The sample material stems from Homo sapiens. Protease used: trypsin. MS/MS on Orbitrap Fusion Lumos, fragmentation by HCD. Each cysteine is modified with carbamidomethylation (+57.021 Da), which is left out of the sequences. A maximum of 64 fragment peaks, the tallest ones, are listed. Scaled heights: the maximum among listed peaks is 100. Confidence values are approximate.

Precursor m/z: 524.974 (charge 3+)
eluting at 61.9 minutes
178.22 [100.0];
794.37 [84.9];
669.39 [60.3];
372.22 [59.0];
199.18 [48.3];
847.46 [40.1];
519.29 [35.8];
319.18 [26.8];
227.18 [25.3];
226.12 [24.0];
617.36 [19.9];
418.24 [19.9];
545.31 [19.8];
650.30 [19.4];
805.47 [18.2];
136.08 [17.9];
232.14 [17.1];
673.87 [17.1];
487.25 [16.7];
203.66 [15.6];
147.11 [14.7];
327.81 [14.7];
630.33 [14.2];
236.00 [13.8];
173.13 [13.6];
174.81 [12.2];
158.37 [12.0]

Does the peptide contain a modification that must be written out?
Yes, this peptide has a diglycine remnant of ubiquitin on K6.

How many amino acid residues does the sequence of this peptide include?
Peptide length = 14 residues.

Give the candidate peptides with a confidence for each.
ILSGLK[GG]SLQTVSGR (prob. 0.99)

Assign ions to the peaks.
y2 232.14
y3 319.18
y4 418.24
y5 519.29
y8 847.46
y9++ 545.31
y12++ 673.87
b2 227.18
y6-NH3 630.33
a2 199.18

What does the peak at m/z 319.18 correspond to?
The peak at m/z 319.18 comes from y3, that is, the last 3 residues (SGR), charge 1+.

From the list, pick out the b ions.
b2.

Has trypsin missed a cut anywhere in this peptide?
Count: 0.

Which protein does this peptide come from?
Apoptosis inhibitor 5 (API5, Q9BZZ5), residues 197 to 210.